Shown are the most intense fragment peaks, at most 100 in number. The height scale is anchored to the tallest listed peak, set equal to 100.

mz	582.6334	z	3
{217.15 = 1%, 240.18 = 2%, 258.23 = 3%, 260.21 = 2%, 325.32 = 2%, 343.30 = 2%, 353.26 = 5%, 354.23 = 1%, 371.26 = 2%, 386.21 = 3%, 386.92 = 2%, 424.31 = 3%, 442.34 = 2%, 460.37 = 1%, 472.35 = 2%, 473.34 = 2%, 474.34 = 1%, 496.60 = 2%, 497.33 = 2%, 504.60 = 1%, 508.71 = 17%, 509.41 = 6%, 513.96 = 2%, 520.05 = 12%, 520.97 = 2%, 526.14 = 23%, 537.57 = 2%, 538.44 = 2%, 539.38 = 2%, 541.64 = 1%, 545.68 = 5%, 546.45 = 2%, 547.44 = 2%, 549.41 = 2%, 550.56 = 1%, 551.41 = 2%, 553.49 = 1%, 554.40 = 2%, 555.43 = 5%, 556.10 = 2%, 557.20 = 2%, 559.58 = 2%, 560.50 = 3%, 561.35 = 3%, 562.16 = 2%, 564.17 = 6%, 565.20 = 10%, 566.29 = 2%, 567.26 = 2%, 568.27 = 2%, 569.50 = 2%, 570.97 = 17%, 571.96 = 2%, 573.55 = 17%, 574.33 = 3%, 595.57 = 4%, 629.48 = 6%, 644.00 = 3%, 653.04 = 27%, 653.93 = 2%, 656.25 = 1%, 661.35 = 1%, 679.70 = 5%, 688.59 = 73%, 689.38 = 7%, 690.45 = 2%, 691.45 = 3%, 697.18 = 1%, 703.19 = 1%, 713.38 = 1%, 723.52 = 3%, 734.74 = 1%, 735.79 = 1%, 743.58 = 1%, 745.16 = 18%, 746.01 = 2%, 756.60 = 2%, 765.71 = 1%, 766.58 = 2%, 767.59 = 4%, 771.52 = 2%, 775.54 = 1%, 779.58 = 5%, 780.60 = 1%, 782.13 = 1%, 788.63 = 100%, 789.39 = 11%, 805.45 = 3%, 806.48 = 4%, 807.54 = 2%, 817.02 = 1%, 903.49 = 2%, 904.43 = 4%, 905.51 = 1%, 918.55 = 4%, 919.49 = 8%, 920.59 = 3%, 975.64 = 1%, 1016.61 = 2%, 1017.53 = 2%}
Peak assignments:
ion	m/z
y9^2	472.35
y12^2	653.04
y13^2	688.59
y14^2	745.16
y15^2	788.63
y15^3	526.14
b3	258.23
b4	371.26
b5	442.34
b9	904.43
y15-H2O^3	520.05
b3-H2O	240.18
b4-H2O	353.26
b4-H2O M+1	354.23
b9 M+1	905.51
Sequences that fit:
1) GISIADVM(+15.99)TAGTHTISR: very strong
Mods: oxidation on M8
Chemical formula: C72H124N22O26S
Monoisotopic mass: 1744.8778 Da
Precursor mass error: +0.3 ppm
Backbone bonds with an ion: 6 of 16
Protein match: 6-phospho-beta-glucosidase, bglA7 (bglA7, Q184X3)
Protein positions: 28-44
Species: Clostridioides difficile
Precursor neutral mass: 1744.878 Da

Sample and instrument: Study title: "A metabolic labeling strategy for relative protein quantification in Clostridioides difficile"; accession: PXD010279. Sample origin: Clostridioides difficile 630. Recorded for this sample: strain: 630Δerm; material: cells; extract: cytosolic protein fraction; medium: brain heart infusion (BHI) complex medium; time: late exponential phase; internal standard: 15N-labelled cells grown on 15N-CDCM. Proteolysis was carried out with trypsin. Which instrument and fragmentation? LTQ Orbitrap Velos and CID. Fragment m/z values are accurate only to about 0.5.